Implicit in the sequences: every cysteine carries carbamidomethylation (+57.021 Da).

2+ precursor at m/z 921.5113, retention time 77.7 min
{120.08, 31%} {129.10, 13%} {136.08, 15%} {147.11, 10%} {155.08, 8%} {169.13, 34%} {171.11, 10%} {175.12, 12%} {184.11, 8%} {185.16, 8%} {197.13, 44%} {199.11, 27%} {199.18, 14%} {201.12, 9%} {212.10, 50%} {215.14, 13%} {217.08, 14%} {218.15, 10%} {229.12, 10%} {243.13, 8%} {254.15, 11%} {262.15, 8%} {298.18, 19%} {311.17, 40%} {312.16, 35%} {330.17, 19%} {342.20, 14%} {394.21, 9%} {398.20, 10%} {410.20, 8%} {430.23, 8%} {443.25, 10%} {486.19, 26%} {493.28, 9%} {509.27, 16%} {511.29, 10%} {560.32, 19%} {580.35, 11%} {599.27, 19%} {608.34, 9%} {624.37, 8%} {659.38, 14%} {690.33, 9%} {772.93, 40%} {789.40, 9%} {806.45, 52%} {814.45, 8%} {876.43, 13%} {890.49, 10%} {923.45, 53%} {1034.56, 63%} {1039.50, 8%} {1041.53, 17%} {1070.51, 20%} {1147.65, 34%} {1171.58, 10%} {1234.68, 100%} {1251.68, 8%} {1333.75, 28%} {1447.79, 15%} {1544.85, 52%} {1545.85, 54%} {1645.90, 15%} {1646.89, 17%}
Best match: VPTPNVSLIDFVANLSR
Confidence: high
Calculated monoisotopic mass: 1841.0047 Da; Precursor mass error: +1.8 ppm; Bonds covered: 12 of 16; Observed mass: 1841.008 Da; Residues the ladder does not order: V1-P2, I9-D10, A13-L15
Peak identities:
{120.08, 31%}(immonium F) {129.10, 13%}(?) {136.08, 15%}(?) {147.11, 10%}(?) {155.08, 8%}(?) {169.13, 34%}(a2) {171.11, 10%}(int(VA)) {175.12, 12%}(y1) {184.11, 8%}(int(PN-28)) {185.16, 8%}(?) {197.13, 44%}(b2) {199.11, 27%}(int(PT)) {199.18, 14%}(?) {201.12, 9%}(int(SL)) {212.10, 50%}(int(PN)) {215.14, 13%}(?) {217.08, 14%}(?) {218.15, 10%}(?) {229.12, 10%}(int(ID)) {243.13, 8%}(?) {254.15, 11%}(?) {262.15, 8%}(y2) {298.18, 19%}(b3) {311.17, 40%}(int(PNV)) {312.16, 35%}(?) {330.17, 19%}(?) {342.20, 14%}(int(LID)) {394.21, 9%}(?) {398.20, 10%}(int(PNVS)) {410.20, 8%}(int(PTPN)) {430.23, 8%}(?) {443.25, 10%}(?) {486.19, 26%}(?) {493.28, 9%}(?) {509.27, 16%}(b5) {511.29, 10%}(int(PNVSL)) {560.32, 19%}(y5) {580.35, 11%}(a6) {599.27, 19%}(?) {608.34, 9%}(b6) {624.37, 8%}(int(PNVSLI)) {659.38, 14%}(y6) {690.33, 9%}(?) {772.93, 40%}(y14(2+)) {789.40, 9%}(?) {806.45, 52%}(y7) {814.45, 8%}(y15-18(2+)) {876.43, 13%}(?) {890.49, 10%}(?) {923.45, 53%}(?) {1034.56, 63%}(y9) {1039.50, 8%}(?) {1041.53, 17%}(?) {1070.51, 20%}(?) {1147.65, 34%}(y10) {1171.58, 10%}(?) {1234.68, 100%}(y11) {1251.68, 8%}(?) {1333.75, 28%}(y12) {1447.79, 15%}(y13) {1544.85, 52%}(y14) {1545.85, 54%}(y14+i) {1645.90, 15%}(y15) {1646.89, 17%}(y15+i)

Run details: Proteins were proteolysed with trypsin. Data were collected with HCD fragmentation on Orbitrap Exploris 480.